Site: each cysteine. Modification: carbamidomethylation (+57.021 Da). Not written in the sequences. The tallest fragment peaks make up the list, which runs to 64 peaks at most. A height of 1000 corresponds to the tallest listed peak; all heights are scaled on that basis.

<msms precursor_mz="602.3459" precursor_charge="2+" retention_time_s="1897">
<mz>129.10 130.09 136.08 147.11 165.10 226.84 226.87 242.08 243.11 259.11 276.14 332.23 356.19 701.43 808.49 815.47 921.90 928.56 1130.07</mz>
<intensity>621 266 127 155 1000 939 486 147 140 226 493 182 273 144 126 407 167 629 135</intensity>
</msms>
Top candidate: FQLNQLQGKK - 0.99
Modified residues: none; Chemical formula: C54H90N16O15; Bonds covered: 5 of 9
Peak annotations: y1-H2O (129.10); y1-NH3 (130.09); y1 (147.11); b2-NH3 (259.11); b2 (276.14); y3 (332.23); internal QLN (356.19); y6 (701.43); y7 (815.47); y8 (928.56)

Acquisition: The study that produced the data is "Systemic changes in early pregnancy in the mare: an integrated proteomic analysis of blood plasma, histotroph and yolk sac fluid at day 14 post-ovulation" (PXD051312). The sample was prepared from Equus caballus. Sample conditions: health: non-pregnant; time: day 14 post-ovulation. For digestion, trypsin was used. Peptide fragmentation: HCD.